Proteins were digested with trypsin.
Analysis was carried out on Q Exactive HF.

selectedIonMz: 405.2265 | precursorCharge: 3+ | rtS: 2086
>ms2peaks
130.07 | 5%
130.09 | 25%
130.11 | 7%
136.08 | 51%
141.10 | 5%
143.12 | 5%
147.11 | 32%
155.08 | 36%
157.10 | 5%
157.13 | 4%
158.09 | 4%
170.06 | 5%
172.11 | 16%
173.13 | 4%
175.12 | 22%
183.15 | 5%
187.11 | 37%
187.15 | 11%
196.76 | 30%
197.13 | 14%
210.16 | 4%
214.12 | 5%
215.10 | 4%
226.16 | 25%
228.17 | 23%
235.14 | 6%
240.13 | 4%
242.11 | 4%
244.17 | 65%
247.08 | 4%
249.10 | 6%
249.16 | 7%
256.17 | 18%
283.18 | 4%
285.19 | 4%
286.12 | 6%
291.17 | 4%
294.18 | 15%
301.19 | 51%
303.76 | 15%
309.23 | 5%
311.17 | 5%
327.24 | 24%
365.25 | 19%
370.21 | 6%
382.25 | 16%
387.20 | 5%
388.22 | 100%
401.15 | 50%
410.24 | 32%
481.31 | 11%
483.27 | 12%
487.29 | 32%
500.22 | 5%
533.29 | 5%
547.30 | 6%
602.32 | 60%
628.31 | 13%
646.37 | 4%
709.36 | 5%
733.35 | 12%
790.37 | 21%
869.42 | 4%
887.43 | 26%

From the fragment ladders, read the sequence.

The precursor m/z of 405.2265 at charge 3+ translates to a neutral mass of 1212.658 Da.

Reading from the C-terminal end, the y series starts at water plus a proton (19.018):
y1 147.11: +128.09 = K
y2 244.17: +97.06 = P
y3 301.19: +57.02 = G
y4 388.22: +87.03 = S
y5 487.29: +99.07 = V
y6 602.32: +115.03 = D
y7 733.35: +131.03 = M
y8 790.37: +57.02 = G
y9 887.43: +97.06 = P
Final y -> MH+: 326.23 = an open gap

b ladder (N-terminus first), start = proton (1.007):
b2 228.17: +227.16 = a gap consistent with K + V
b3 327.24: +99.07 = V
b5 481.31: +154.07 = a gap consistent with G + P

The steps fix <227.16>VPGMDVSGPK, where a mass stands for residues that they leave open.

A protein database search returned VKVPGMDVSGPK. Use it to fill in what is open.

The gap of 227.16 is VK, calculated 227.163.
Peptide mass: 1212.654 Da (calculated).

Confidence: 0.99
Fragment matches: 130.09 y1-17 | 147.11 y1 | 155.08 int(PG) | 187.11 int(VS) | 197.13 int(VP) | 210.16 b2-18 | 215.10 int(DV) | 226.16 y2-18 | 228.17 b2 | 235.14 y5-18^2+ | 242.11 int(SGP) | 244.17 y2 | 247.08 int(MD) | 283.18 y3-18 | 286.12 int(PGM) | 301.19 y3 | 309.23 b3-18 | 327.24 b3 | 370.21 y4-18 | 382.25 int(KVPG) | 388.22 y4 | 401.15 int(PGMD) | 481.31 b5 | 487.29 y5 | 500.22 int(PGMDV) | 602.32 y6 | 733.35 y7 | 790.37 y8 | 869.42 y9-18 | 887.43 y9